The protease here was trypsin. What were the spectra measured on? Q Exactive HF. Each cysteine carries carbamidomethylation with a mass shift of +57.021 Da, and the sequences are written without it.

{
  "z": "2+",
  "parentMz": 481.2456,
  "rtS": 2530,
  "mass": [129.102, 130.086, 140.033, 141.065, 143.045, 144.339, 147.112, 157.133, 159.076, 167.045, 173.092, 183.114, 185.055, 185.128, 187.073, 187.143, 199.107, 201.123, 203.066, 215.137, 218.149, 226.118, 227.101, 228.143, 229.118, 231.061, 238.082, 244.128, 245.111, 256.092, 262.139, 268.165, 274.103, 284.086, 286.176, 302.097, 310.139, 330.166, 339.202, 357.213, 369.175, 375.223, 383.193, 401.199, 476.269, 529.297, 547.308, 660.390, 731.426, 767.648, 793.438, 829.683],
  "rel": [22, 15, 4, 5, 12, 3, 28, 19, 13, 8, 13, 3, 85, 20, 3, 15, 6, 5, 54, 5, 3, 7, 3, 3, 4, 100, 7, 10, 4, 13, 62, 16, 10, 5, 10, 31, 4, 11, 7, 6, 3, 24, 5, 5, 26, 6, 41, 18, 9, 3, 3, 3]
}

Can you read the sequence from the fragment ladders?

For precursor m/z 481.2456 and charge 2+: neutral mass 960.477 Da.

The y ions, taken from the C-terminus, build up from water plus a proton (19.018):
y1 147.112: +128.094 = K
y2 262.139: +115.027 = D
y3 375.223: +113.084 = L/I
y4 476.269: +101.046 = T
y5 547.308: +71.039 = A
y6 660.390: +113.082 = L/I
y7 731.426: +71.036 = A
How far from the last y ion to MH+? 230.06 = maybe D + D

b series | from N-terminus | start H+ (1.007):
b2 231.061: +230.054 = maybe D + D
b3 302.097: +71.036 = A

That gives (230.054 Da)ALATLDK; these steps do not settle the rest. L stands for leucine or isoleucine, which have the same mass.

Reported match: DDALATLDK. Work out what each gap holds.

230.054 Da is DD, whose residues add up to 230.054.
Its calculated mass is 960.476 Da, and the precursor gives 960.477.

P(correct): 99%
Annotated peaks: y_1 (147.112); y_2 (262.139); y_3 (375.223); y_4 (476.269); y_5 (547.308); y_6 (660.390); y_7 (731.426); b_2 (231.061); b_3 (302.097); y_1-18 (129.102); y_1-17 (130.086); y_2-18 (244.128); y_2-17 (245.111); y_3-18 (357.213); y_5-18 (529.297); b_3-18 (284.086); a_2 (203.066); a_3 (274.103); AL-28 internal (157.133); AT internal (173.092); AL internal (185.128); TL-28 internal (187.143); LD-28 internal (201.123); TL internal (215.137); LD internal (229.118); LAT-18 internal (268.165); LAT internal (286.176); TLD internal (330.166); ATLD internal (401.199)